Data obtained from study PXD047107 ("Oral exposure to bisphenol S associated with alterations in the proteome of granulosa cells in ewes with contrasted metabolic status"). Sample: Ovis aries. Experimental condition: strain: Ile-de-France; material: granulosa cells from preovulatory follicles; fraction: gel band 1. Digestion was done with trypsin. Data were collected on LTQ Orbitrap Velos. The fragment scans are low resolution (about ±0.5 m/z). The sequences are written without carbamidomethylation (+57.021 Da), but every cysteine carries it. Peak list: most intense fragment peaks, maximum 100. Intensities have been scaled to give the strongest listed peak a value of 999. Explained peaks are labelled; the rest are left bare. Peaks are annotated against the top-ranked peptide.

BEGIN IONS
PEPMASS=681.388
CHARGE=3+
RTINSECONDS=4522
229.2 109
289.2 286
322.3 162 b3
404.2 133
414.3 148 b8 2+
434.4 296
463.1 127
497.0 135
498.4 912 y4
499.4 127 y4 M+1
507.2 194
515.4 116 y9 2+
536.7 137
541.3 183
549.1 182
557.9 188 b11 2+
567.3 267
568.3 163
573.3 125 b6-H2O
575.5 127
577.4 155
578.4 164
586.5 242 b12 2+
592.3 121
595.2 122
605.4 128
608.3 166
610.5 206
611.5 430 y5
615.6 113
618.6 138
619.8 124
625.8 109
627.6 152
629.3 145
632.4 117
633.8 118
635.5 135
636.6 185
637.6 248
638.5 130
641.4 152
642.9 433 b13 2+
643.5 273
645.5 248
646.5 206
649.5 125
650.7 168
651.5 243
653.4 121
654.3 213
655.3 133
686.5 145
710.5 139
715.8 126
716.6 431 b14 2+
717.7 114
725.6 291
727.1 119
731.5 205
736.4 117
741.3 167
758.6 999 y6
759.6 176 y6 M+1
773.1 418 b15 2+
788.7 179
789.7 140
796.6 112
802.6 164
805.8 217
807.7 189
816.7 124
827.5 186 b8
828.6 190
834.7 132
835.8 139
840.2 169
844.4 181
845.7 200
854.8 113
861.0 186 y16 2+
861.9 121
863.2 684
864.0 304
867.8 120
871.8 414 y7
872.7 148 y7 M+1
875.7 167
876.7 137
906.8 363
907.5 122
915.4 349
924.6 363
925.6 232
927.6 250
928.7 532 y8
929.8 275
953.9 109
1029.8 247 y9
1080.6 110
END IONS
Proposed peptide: IAHPGDHVSVTGIFLPILR - secure
Chemical formula: C95H152N26O24
Theoretical neutral mass: 2041.1473 Da
Matched intensity: 32%
Bonds covered: 8 of 18
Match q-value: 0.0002
Protein match: Minichromosome maintenance complex component 7 (MCM7, A0AC11DS17)
Protein positions: 276-294
Species: Ovis aries
Stretches of unproven order: I1-H3, P4-V8, S9-V10, P16-R19